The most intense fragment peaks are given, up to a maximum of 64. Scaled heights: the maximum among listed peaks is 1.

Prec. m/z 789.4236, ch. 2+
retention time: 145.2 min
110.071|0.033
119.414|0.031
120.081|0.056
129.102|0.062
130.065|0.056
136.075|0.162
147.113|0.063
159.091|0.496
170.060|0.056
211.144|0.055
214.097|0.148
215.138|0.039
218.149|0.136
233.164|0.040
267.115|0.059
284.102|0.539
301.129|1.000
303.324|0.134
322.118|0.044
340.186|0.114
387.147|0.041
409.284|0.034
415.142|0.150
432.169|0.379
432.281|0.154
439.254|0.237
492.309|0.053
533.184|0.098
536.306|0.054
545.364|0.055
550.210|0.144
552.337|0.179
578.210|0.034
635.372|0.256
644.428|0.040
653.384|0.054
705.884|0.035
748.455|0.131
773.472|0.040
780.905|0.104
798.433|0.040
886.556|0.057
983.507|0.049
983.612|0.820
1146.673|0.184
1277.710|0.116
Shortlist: {"WNMYPIEVITIAK": "99%"}
Modifications: none
Monoisotopic mass: 1576.8323 Da
Error: +0.2 ppm
Intensity explained: 78%
Bonds covered: 10 of 12
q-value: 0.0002
Annotation: 147.113 (y1 +K); 218.149 (y2 +A); 432.281 (y4 +TI); 545.364 (y5 +I); 644.428 (y6 +V); 773.472 (y7 +E); 886.556 (y8 +I); 983.612 (y9 +P); 492.309 (y9 2+); 1146.673 (y10 +Y); 1277.710 (y11 +M); 301.129 (b2 +WN); 432.169 (b3 +M); 129.102 (y1-H2O); 284.102 (b2-NH3); 415.142 (b3-NH3); 578.210 (b4-NH3); 780.905 (parent-NH3 2+); 211.144 (internal PI); 215.138 (internal IT); 340.186 (internal PIE); 439.254 (internal PIEV); 552.337 (internal PIEVI); 653.384 (internal PIEVIT); 136.075 (imm. Y); 159.091 (imm. W)

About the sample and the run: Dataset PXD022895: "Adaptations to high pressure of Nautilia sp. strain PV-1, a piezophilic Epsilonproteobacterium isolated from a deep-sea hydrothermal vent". This one is from Nautilia sp. PV-1. Cells lysed in Laemmli buffer with sonication and urea, SDS-PAGE gel bands trypsin-digested, peptides desalted on a precolumn and separated on a 75 µm nano column; label-free spectral counting on Q Exactive HF with nanoelectrospray. Conditions of this sample: strain: PV-1; material: cells; genome: NZ_CP026530. Proteolysis: trypsin. The instrument used was Q Exactive HF.